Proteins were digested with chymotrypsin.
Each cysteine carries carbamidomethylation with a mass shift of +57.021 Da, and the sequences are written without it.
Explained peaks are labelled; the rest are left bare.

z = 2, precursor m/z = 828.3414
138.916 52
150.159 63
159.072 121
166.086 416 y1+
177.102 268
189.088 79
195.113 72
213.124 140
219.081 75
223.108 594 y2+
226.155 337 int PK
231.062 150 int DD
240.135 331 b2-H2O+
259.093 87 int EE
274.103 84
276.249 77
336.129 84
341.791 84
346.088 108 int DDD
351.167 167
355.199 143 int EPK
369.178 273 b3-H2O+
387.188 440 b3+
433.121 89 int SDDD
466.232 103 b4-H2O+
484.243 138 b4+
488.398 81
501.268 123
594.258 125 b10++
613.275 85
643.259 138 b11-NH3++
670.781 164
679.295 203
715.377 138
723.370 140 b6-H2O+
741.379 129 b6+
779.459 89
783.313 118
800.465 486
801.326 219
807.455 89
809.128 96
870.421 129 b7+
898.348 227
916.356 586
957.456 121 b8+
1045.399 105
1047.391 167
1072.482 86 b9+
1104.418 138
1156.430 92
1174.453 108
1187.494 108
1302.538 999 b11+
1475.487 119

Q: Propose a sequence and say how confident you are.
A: KEEPKEESDDDMGF, 99%

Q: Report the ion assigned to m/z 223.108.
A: The peak at m/z 223.108 belongs to y2+, i.e. the last 2 residues (GF), charge 1+.

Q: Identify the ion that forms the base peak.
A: Ion b11+ is the peak at m/z 1302.538: the first 11 residues (KEEPKEESDDD), charge 1+.